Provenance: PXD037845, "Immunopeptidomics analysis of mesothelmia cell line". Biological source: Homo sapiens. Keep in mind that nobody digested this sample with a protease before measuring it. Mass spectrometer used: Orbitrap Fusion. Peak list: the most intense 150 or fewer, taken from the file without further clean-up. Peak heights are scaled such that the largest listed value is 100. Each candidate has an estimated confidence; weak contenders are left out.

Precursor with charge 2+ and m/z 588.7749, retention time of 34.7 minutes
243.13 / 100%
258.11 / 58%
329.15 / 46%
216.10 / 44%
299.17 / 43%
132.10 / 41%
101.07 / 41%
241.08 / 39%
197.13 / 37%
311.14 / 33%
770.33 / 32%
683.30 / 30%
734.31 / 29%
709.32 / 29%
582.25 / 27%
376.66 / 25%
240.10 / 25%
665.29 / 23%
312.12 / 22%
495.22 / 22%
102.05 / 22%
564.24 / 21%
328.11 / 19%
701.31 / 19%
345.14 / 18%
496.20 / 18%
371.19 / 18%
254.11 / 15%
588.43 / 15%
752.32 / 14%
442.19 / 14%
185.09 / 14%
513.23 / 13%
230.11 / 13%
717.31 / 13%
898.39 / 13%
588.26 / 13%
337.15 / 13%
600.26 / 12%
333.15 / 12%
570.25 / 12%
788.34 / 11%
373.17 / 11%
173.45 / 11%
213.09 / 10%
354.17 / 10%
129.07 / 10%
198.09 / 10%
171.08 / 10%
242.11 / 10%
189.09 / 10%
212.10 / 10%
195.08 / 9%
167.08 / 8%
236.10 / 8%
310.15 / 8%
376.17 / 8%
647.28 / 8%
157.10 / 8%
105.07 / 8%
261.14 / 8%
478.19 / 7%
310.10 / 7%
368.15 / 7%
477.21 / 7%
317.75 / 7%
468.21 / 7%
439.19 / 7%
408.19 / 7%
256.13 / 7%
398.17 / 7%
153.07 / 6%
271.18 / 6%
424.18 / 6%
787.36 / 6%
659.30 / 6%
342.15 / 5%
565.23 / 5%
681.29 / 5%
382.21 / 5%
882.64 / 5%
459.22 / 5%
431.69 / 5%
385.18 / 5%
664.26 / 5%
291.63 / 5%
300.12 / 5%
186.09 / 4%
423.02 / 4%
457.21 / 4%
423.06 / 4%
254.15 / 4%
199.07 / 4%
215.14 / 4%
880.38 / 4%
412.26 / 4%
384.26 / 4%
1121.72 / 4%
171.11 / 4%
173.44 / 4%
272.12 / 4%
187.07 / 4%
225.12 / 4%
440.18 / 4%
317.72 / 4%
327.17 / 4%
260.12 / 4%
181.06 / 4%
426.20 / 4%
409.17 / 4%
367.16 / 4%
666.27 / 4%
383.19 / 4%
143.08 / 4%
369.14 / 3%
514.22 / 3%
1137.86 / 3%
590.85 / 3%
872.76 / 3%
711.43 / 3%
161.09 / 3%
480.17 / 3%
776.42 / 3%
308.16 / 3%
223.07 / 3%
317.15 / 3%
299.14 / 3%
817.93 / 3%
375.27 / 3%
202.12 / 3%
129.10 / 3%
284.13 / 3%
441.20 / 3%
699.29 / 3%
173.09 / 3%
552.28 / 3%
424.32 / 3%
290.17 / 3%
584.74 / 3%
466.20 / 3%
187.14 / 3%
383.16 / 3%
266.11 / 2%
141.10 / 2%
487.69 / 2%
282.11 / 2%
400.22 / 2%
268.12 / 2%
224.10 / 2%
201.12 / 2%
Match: QEAPSSTSQEL - very high
Mods: none; Calculated monoisotopic mass: 1175.5306 Da; Mass error: +3.9 ppm; Bonds covered: 9 of 10; Source protein: CDK5 regulatory subunit-associated protein 2 (CDK5RAP2, Q96SN8); Location: 1756-1766; Organism: Homo sapiens; Order not fixed by the main ion series: Q1-E2
Labelled peaks:
* 132.10 = y1
* 261.14 = y2
* 258.11 = b2
* 329.15 = b3
* 426.20 = b4
* 513.23 = b5
* 600.26 = b6
* 701.31 = b7
* 788.34 = b8
* 243.13 = y2-H2O
* 371.19 = y3-H2O
* 240.10 = b2-H2O
* 241.08 = b2-NH3
* 311.14 = b3-H2O
* 312.12 = b3-NH3
* 408.19 = b4-H2O
* 409.17 = b4-NH3
* 495.22 = b5-H2O
* 496.20 = b5-NH3
* 582.25 = b6-H2O
* 683.30 = b7-H2O
* 770.33 = b8-H2O
* 898.39 = b9-H2O
* 101.07 = a1
* 230.11 = a2
* 157.10 = int. PS-CO
* 161.09 = int. ST-CO
* 167.08 = int. PS-H2O
* 171.08 = int. ST-H2O
* 185.09 = int. PS
* 189.09 = int. ST
* 198.09 = int. SQ-H2O
* 216.10 = int. SQ
* 254.11 = int. PSS-H2O
* 256.13 = int. APS
* 272.12 = int. PSS
* 299.14 = int. TSQ-H2O
* 317.15 = int. TSQ
* 345.14 = int. SQE
* 373.17 = int. PSST
* 588.26 = int. PSSTSQ
* 102.05 = E immonium